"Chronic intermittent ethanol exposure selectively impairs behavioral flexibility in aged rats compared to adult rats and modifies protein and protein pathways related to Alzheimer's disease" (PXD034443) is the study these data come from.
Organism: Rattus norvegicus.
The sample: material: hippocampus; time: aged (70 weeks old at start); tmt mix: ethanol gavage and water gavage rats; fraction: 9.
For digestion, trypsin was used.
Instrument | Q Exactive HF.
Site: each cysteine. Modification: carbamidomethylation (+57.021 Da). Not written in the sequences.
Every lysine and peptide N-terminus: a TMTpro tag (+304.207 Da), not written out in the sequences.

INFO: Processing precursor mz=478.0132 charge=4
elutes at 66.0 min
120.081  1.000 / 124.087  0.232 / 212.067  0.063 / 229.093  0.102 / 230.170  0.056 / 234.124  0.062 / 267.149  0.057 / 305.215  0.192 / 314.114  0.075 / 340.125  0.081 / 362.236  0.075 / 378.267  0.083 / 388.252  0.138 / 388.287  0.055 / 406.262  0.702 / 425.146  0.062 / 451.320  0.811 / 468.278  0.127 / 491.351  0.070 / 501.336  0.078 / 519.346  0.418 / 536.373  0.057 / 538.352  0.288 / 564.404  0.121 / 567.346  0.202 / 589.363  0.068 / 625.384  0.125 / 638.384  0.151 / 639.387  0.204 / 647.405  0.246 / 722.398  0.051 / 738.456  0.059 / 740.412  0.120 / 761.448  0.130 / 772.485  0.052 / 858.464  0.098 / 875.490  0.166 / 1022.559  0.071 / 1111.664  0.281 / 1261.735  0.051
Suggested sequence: TIQNNFFDSSK (0.99)
PTMs: only the fixed ones
Formula: C73[13C]14H135N17[15N]4O26
Share of listed intensity explained: 67%
Bonds covered: 10 of 10
From protein: Synaptojanin-1 (Synj1, Q62910)
Measured neutral mass: 1908.024 Da
Residues the ladder does not order: none
Annotation: immonium F = 120.08 | y1 = 451.32 | b1 = 406.26 | b2 = 519.35 | y2 = 538.35 | b3 = 647.41 | whole tag = 305.22 | b5 = 875.49 | b4 = 761.45 | y3 = 625.38 | y4 = 740.41 | internal NN = 229.09 | b5-NH3 = 858.46 | a1 = 378.27 | b2-H2O = 501.34 | b6 = 1022.56 | a2 = 491.35 | y4-H2O = 722.40